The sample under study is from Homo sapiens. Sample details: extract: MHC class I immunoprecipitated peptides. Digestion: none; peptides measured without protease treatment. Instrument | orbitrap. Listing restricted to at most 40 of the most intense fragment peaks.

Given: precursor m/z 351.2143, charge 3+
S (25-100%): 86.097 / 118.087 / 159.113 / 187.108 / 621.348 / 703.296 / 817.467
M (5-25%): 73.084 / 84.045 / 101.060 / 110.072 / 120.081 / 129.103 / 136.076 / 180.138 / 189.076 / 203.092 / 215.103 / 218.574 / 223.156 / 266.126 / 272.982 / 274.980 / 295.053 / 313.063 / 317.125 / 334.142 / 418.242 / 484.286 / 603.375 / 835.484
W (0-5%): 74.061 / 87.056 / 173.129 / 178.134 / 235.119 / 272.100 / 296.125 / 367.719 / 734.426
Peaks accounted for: y1 +V = 118.087 | b2 +DV = 215.103 | b4 +IR = 484.286 | b5 +H = 621.348 | b6 +I = 734.426 | b6^2+ = 367.719 | b7 +T = 835.484 | b7^2+ = 418.242 | b7-18 = 817.467 | a2 = 187.108 | T immonium = 74.061 | L/I immonium = 86.097 | H immonium = 110.072
Interpretation: DVIRHITVV
Est. probability: 0.99
Modified residues: none; Theoretical neutral mass: 1050.6186 Da; Matched intensity: 55%; From protein: Zinc finger protein 800 (ZNF800, Q2TB10); Position in protein: 533-541; Species: Homo sapiens; Precursor neutral mass: 1050.621 Da; Residues whose order the peaks leave open: D1-V2, I3-R4